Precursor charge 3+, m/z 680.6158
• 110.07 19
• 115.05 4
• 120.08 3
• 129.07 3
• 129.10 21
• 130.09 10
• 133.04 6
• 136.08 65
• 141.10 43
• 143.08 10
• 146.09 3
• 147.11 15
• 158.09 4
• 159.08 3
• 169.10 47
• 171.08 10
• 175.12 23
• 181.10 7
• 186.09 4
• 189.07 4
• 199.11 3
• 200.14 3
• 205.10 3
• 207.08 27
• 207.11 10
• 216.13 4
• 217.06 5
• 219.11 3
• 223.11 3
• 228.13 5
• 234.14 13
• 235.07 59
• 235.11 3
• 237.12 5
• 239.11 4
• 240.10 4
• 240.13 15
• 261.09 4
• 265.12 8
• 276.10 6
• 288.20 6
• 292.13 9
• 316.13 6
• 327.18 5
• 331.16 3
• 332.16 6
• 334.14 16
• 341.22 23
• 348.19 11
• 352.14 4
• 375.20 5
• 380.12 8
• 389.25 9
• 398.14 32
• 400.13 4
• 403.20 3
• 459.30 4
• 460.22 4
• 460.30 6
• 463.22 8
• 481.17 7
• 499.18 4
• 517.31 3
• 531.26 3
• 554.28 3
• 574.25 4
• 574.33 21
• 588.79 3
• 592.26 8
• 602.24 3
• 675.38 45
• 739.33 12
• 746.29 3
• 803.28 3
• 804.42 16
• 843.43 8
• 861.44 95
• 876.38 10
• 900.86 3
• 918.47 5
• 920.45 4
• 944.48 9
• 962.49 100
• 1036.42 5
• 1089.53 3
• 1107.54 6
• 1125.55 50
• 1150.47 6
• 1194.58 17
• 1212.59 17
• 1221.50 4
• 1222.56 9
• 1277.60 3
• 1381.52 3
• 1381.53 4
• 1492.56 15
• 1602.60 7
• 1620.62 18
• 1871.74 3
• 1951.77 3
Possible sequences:
* APAYQQC[+57.0215]ANC[+57.0215]HFEDNSK: confident, 99%
PTMs: carbamidomethylation on C7 and carbamidomethylation on C10 | Theoretical neutral mass: 2038.8262 Da | Explained intensity: 34% | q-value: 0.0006 | Observed mass: 2038.826 Da | Order taken from the database: A1-P2
Matched peaks: 110.07: imm. H | 120.08: imm. F | 129.10: y1-H2O | 130.09: y1-NH3 | 133.04: imm. C(cam) | 136.08: imm. Y | 141.10: a2 | 147.11: y1 | 169.10: b2 | 216.13: y2-H2O | 223.11: y4-H2O++ | 234.14: y2 | 240.13: b3 | 331.16: y3-NH3 | 332.16: internal PAY | 348.19: y3 | 375.20: a4 | 403.20: b4 | 460.22: internal PAYQ | 463.22: y4 | 531.26: b5 | 574.25: y5-H2O | 592.26: y5 | 602.24: y10-H2O++ | 739.33: y6 | 746.29: y12-H2O++ | 876.38: y7 | 900.86: y14++ | 1036.42: y8 | 1150.47: y9 | 1221.50: y10 | 1381.53: y11 | 1492.56: y12-NH3 | 1620.62: y13-NH3 | 1871.74: y15 | 1951.77: y16-NH3

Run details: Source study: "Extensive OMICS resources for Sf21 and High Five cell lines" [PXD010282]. The study covers Spodoptera frugiperda and Trichoplusia ni. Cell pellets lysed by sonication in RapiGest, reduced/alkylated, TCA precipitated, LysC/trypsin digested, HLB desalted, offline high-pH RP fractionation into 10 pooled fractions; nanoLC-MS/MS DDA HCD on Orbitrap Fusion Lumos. Conditions of this sample: strain: Sf21; material: cells; extract: tryptic peptides, high pH reversed-phase prefractionated; method: MaxQuant Andromeda peak list, HCD FTMS. The digest was prepared with trypsin. Charge deconvolution was applied to those fragments whose charge was readable.